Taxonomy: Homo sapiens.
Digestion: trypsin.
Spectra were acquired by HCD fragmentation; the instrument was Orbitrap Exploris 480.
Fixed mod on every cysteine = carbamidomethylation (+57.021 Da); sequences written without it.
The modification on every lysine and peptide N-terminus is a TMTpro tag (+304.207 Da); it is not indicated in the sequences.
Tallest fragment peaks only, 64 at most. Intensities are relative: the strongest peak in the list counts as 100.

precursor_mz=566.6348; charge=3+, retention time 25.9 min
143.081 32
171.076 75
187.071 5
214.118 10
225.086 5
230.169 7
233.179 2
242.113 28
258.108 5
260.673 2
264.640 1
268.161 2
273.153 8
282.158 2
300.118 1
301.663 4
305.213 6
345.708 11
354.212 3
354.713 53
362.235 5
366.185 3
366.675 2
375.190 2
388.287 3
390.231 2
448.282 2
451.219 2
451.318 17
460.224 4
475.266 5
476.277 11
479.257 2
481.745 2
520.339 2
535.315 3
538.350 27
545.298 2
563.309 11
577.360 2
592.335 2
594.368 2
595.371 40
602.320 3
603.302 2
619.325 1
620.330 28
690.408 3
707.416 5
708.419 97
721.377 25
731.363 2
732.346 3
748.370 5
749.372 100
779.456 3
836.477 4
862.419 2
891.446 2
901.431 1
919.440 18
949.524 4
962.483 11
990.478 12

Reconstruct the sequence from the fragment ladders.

With m/z 566.6348 and charge 3+, the precursor has a neutral mass of 1696.883 Da.

y series, C-terminal residue first, counted from water plus a proton (19.018):
y1 451.318: +432.300 = K(+304.21)
y2 538.350: +87.032 = S
y3 595.371: +57.021 = G
y4 708.419: +113.048 = P(+15.99)
y5 779.456: +71.037 = A
y6 836.477: +57.021 = G
y7 949.524: +113.047 = P(+15.99)
The gap from the last y ion to the whole peptide (MH+) is 748.37, which corresponds to a stretch that the mass alone does not identify

Series: b; read from: N-terminus; start: a proton (1.007):
b1 362.235: +361.228 = G with the terminal +304.21
b2 476.277: +114.042 = N
b3 563.309: +87.032 = S
b4 620.330: +57.021 = G
b5 749.372: +129.042 = E
b6 862.419: +113.047 = P(+15.99)
b7 919.440: +57.021 = G
b8 990.478: +71.038 = A

Result: GNSGEP[+15.9949]GAP[+15.9949]GSK, 1696.888 Da (calculated).

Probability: 90%
Peaks accounted for: {"143.081": "internal P[+15.9949]G-CO", "171.076": "internal P[+15.9949]G", "187.071": "internal GE", "242.113": "internal P[+15.9949]GA", "258.108": "internal P[+15.9949]GS", "260.673": "y2-H2O^2", "300.118": "internal GEP[+15.9949]", "305.213": "whole tag", "345.708": "y4-H2O^2", "354.713": "y4^2", "362.235": "b1", "390.231": "y5^2", "448.282": "a2", "451.318": "y1", "475.266": "y7^2", "476.277": "b2", "520.339": "y2-H2O", "535.315": "a3", "538.350": "y2", "545.298": "b3-H2O", "563.309": "b3", "577.360": "y3-H2O", "592.335": "a4", "595.371": "y3", "602.320": "b4-H2O", "603.302": "b4-NH3", "620.330": "b4", "690.408": "y4-H2O", "708.419": "y4", "721.377": "a5", "731.363": "b5-H2O", "732.346": "b5-NH3", "749.372": "b5", "779.456": "y5", "836.477": "y6", "862.419": "b6", "891.446": "a7", "901.431": "b7-H2O", "919.440": "b7", "949.524": "y7", "962.483": "a8", "990.478": "b8"}